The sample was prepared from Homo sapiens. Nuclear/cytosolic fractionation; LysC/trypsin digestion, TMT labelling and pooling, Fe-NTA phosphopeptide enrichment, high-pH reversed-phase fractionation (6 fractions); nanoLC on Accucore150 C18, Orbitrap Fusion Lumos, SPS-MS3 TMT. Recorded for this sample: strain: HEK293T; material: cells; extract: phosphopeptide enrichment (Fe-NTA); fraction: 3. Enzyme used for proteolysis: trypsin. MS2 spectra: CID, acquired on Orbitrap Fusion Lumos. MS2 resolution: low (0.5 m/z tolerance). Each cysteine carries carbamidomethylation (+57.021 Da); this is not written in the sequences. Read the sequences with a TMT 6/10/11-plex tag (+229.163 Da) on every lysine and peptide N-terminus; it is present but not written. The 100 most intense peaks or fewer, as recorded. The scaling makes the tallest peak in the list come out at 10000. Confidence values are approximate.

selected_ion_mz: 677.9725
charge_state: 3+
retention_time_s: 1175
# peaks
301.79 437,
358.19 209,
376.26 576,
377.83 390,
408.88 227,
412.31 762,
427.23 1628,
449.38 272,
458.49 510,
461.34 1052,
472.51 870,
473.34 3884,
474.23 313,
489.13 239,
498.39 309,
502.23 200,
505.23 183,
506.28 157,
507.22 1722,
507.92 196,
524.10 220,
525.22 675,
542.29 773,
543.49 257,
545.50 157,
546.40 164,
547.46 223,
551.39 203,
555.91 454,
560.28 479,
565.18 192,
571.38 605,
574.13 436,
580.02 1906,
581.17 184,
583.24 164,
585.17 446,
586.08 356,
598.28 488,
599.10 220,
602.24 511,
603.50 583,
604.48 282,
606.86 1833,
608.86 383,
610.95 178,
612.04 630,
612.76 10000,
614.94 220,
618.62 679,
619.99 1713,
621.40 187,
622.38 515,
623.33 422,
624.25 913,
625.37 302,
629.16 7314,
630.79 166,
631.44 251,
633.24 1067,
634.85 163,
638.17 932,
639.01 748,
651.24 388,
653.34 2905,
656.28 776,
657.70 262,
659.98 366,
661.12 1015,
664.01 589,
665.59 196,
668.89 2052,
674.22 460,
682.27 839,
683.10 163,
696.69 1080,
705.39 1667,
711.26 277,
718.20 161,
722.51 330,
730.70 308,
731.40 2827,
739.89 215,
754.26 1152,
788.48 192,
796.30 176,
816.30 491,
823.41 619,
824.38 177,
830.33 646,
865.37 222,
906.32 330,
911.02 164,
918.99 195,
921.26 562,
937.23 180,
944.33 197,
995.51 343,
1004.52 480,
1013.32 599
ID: QS[Phospho]PGHQS[Phospho]PLAS[Phospho]PK (99%)
PTMs: phosphorylation on S2, phosphorylation on S7 and phosphorylation on S11 | Theoretical neutral mass: 2030.9035 Da | Precursor mass error: -3.8 ppm | Share of listed intensity explained: 38% | Taxon: Homo sapiens | Order not shown by the fragments: Q1-S2, P3-H5, Q6-S7, P8-S11
Peak labels: 376.26 is y1; 473.34 is y2; 461.34 is y6(2+); 754.26 is y11(2+); 525.22 is b2; 816.30 is b5; 542.29 is y3-H3PO4; 705.39 is y11-H3PO4(2+); 427.23 is b2-H3PO4; 555.91 is b8-H3PO4(2+); 612.76 is b9-H3PO4(2+); 731.40 is b11-H3PO4(2+); 507.22 is b2-H2O or b7-H3PO4(2+); 661.12 is b9(2+) or b4-H2O; 696.69 is b10(2+) or y10-H2O(2+); 474.23 is y2 M+1